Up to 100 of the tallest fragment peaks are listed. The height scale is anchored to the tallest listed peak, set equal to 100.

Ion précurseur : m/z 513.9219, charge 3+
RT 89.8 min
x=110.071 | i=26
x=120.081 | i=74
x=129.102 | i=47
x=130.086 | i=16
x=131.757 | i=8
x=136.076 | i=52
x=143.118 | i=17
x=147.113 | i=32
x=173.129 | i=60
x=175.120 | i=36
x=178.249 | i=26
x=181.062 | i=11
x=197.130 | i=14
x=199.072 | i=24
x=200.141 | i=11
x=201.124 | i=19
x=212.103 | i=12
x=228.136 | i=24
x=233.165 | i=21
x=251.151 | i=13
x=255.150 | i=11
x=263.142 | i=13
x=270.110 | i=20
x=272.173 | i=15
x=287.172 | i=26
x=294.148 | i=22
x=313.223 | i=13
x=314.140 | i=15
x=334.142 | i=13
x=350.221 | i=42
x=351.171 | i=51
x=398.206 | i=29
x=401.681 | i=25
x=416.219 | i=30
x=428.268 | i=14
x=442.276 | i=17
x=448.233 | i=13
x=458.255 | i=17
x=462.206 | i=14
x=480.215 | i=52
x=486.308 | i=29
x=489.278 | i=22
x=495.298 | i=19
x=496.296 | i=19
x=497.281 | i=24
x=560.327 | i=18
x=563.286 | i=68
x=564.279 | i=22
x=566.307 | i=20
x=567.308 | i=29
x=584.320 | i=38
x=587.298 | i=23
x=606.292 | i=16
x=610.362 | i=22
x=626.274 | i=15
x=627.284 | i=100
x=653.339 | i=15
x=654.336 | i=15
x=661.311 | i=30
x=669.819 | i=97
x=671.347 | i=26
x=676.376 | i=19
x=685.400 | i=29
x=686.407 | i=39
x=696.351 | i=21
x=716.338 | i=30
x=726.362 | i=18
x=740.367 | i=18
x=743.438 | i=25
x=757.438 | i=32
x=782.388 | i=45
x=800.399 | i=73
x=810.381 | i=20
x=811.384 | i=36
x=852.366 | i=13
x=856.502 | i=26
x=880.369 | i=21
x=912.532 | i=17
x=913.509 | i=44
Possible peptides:
* VLHYASELFEGM(ox)K [0.99]
Modified residues: oxidation on M12
Monoisotopic mass: 1538.7439 Da
Precursor error: -0.0 ppm
Explained intensity: 42%
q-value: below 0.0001
Protein's organism: Caenorhabditis elegans
Neutral mass: 1538.744 Da
Assigned peaks: {"147.113": "y1", "294.148": "y2", "351.171": "y3", "480.215": "y4", "627.284": "y5", "314.140": "y5^2", "740.367": "y6", "350.221": "b3", "584.320": "b5", "671.347": "b6", "800.399": "b7", "129.102": "y1-18", "130.086": "y1-17", "287.172": "y3-64", "334.142": "y3-17", "416.219": "y4-64", "462.206": "y4-18", "563.286": "y5-64", "566.307": "b5-18", "653.339": "b6-18", "782.388": "b7-18", "448.233": "b8-18^2", "110.071": "Imm-H", "120.081": "Imm-F", "136.076": "Imm-Y"}

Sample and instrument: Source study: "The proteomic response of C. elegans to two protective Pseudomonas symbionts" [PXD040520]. This one is from Caenorhabditis elegans. The proteins were cleaved with trypsin. Spectra were recorded on Orbitrap Fusion Lumos using HCD fragmentation.